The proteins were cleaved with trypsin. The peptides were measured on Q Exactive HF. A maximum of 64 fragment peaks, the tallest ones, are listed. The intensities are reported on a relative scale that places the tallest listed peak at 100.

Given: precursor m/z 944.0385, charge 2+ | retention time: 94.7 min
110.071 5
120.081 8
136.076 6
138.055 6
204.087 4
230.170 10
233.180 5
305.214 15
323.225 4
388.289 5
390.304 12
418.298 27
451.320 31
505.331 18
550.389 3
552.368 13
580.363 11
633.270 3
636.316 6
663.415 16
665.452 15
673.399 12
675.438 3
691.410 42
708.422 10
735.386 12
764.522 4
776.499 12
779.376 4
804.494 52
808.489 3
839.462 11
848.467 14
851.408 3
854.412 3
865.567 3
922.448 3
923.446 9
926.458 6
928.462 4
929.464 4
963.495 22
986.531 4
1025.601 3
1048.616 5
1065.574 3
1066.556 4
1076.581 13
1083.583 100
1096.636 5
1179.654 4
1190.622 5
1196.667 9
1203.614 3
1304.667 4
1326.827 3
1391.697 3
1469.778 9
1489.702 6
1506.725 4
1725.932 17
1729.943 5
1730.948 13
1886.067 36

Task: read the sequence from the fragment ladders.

Precursor: m/z 944.0385; charge: 2+; neutral mass: 1886.062 Da.

From the C-terminus, the y series, with water plus one proton (19.018) as its origin:
y1 451.320: +432.302 = K(+304.21)
y2 580.363: +129.043 = E
y3 708.422: +128.059 = Q
y4 839.462: +131.040 = M
y5 986.531: +147.069 = F
y6 1083.583: +97.052 = P
y7 1196.667: +113.084 = L/I
y9 1469.778: +273.111 = possibly C(+57.02) + L/I, or S + W (order not shown)
The last y ion falls 417.29 short of MH+, which corresponds to L/I with the terminal +304.21

Series: b; read from: N-terminus; start: a proton (1.007):
b1 418.298: +417.291 = L/I with the terminal +304.21
b2 505.331: +87.033 = S
b3 691.410: +186.079 = W
b4 804.494: +113.084 = L/I
b6 1048.616: +244.122 = possibly F + P, or L/I + M (order not shown)
b7 1179.654: +131.038 = M
Mass difference, last b ion to MH+ minus H2O: 689.41 = an unassigned stretch

Peptide match (tmtpro)-ISWIPFMQEK(tmtpro); calc. mass 1886.062 Da. Caveat: nothing in these steps tells L from I.

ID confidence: almost certain, 99%
Matched peaks: 120.081 [F immonium], 305.214 [intact tag], 390.304 [a1], 418.298 [b1], 451.320 [y1], 505.331 [b2], 580.363 [y2], 633.270 [internal PFMQE], 663.415 [a3], 673.399 [b3-18], 691.410 [b3], 708.422 [y3], 735.386 [y9^2], 776.499 [a4], 804.494 [b4], 839.462 [y4], 986.531 [y5], 1048.616 [b6], 1065.574 [y6-18], 1066.556 [y6-17], 1083.583 [y6], 1179.654 [b7], 1196.667 [y7], 1469.778 [y9]
Probable co-eluting peptide: (tmtpro)-TDDVLDLNNSDLIAC(cam)TVITK(tmtpro), 3+, precursor 943.51. Ions: 552.368 [y2], 636.316 [b3], 665.452 [y3], 764.522 [y4], 848.467 [b5], 865.567 [y5], 963.495 [b6], 1025.601 [y6], 1076.581 [b7], 1096.636 [y7], 1190.622 [b8], 1304.667 [b9], 1391.697 [b10], 1506.725 [b11]